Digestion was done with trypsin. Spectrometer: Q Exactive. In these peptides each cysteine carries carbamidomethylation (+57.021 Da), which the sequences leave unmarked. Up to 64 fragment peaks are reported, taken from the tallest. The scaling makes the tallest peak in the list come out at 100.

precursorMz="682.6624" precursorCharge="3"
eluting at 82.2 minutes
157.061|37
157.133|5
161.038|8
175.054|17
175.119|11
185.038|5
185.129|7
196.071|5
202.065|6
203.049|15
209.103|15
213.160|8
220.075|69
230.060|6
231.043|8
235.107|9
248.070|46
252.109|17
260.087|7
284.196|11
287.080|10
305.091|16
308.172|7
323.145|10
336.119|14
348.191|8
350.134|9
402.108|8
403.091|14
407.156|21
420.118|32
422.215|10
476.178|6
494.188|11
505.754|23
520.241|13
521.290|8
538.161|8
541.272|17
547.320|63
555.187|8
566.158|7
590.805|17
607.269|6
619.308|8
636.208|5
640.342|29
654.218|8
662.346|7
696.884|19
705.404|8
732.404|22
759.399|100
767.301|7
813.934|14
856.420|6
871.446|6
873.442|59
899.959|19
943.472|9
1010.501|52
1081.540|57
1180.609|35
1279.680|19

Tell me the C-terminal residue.
That is arginine (R).

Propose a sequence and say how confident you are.
1. CSGDYAIVVAHNPDTGITR 0.99

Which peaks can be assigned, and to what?
759.399  y(7)
220.075  a(2)
547.320  y(5)
873.442  y(8)
1081.540  y(10)
1010.501  y(9)
248.070  b(2)
1180.609  y(11)
420.118  b(4)
640.342  y(12) 2+
505.754  y(9) 2+
732.404  y(14) 2+
407.156  int(GDYA)
1279.680  y(12)
696.884  y(13) 2+
899.959  y(17) 2+
541.272  y(10) 2+
252.109  int(HN)
590.805  y(11) 2+
305.091  b(3)
209.103  int(AH)
336.119  int(GDY)
813.934  y(15) 2+
175.119  y(1)
284.196  int(AIV)
422.215  int(VAHN)
287.080  b(3)-H2O
323.145  int(AHN)
943.472  y(18) 2+
235.107  int(YA)
350.134  int(DYA)
348.191  int(YAI)
402.108  b(4)-H2O
213.160  int(IV)
654.218  b(6)
662.346  y(6)
767.301  b(7)
260.087  int(SGD)
185.129  int(AI)
308.172  int(VAH)
230.060  b(2)-H2O
856.420  y(8)-NH3
871.446  y(16) 2+
636.208  b(6)-H2O
157.133  int(AI-CO)

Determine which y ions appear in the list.
y1, y5, y6, y7, y8, y9, y10, y11, y12, y13, y14, y15, y16, y17 and y18.

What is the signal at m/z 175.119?
Identity of m/z 175.119: y(1) - the last residue (R), charge 1+.

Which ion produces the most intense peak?
Peak at m/z 759.399, assigned y(7): the last 7 residues (PDTGITR), charge 1+.